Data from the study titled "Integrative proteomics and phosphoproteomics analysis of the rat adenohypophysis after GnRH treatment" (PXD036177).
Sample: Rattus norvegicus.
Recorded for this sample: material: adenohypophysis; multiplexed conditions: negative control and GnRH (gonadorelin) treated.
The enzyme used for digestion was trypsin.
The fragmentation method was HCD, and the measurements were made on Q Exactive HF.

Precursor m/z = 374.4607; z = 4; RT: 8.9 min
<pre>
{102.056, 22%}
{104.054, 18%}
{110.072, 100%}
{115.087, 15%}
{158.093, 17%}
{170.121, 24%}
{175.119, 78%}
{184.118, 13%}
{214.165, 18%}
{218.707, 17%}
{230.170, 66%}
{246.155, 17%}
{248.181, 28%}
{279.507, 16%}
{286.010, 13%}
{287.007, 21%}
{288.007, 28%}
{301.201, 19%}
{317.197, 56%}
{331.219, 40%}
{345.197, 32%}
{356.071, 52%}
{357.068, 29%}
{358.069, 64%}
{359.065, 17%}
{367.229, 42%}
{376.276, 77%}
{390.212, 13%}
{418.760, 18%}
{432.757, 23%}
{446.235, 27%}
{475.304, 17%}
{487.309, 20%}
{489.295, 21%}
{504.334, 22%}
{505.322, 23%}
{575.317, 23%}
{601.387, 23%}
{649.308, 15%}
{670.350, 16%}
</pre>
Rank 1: [+229.1629]-HMATHSPQK[+229.1629]
Chance of being right: 0.90
Close rivals: none close
Mods: a TMT 6/10/11-plex tag on the N-terminus and a TMT 6/10/11-plex tag on K9
Molecular formula: C59[13C]8H109N17[15N]2O17S
Monoisotopic mass: 1493.8179 Da
Error: -2.8 ppm
Matched intensity: 35%
Protein match: Lost on transformation (Plagl1, P70616)
Protein positions: 52-60
Taxon: Rattus norvegicus
Marked peaks: 110.072 is H immonium, 376.276 is y1, 230.170 is cleaved tag, 367.229 is b1, 601.387 is y3, 504.334 is y2, 487.309 is y2-NH3, 301.201 is y3++, 104.054 is M immonium, 670.350 is b4, 184.118 is b1++